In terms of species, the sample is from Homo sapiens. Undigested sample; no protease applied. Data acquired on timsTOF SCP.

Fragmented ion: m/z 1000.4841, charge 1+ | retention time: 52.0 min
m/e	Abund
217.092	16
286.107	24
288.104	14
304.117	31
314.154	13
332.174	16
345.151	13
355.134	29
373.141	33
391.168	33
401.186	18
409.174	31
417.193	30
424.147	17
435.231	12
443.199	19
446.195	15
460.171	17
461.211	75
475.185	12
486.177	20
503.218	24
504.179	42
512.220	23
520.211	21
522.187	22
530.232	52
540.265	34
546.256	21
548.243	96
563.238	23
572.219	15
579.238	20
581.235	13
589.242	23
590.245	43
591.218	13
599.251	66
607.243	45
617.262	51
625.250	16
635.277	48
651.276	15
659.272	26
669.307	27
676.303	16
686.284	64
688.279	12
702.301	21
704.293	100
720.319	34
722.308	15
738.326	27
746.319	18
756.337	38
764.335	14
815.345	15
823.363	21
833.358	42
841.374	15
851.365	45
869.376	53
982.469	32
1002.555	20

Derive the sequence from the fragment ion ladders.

The precursor m/z of 1000.4841 at charge 1+ translates to a neutral mass of 999.477 Da.

Reading from the C-terminal end, the y series starts at water plus a proton (19.018):
y? 540.265: +521.247 = a gap that this step does not resolve
y? 669.307: +129.042 = E
y? 756.337: +87.030 = S
Last y ion to MH+: 244.15 = a gap that this step does not resolve

Here is the b series, read from the N-terminus and starting from a proton (1.007):
b? 461.211: +460.204 = a gap that this step does not resolve
b? 548.243: +87.032 = S
b? 635.277: +87.034 = S
b? 722.308: +87.031 = S
b? 869.376: +147.068 = F
Last b ion to whole peptide (MH+, less water): 113.10 = L/I

Together the steps give [gap 244.15]SESSSFL, with each open stretch written as its mass. Read L as L or I.

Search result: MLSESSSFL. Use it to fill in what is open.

Gap 244.15 -> ML (244.125)
The peptide's calculated mass is 999.458 Da.

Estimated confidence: 99%
Assigned peaks: 540.27 y5, 669.31 y6, 756.34 y7, 461.21 b4, 548.24 b5, 635.28 b6, 722.31 b7, 869.38 b8, 435.23 y4-H2O, 738.33 y7-H2O, 443.20 b4-H2O, 530.23 b5-H2O, 617.26 b6-H2O, 704.29 b7-H2O, 851.37 b8-H2O, 841.37 a8, 982.47 parent-H2O, 286.11 int. SES-H2O, 304.12 int. SES, 409.17 int. SSSF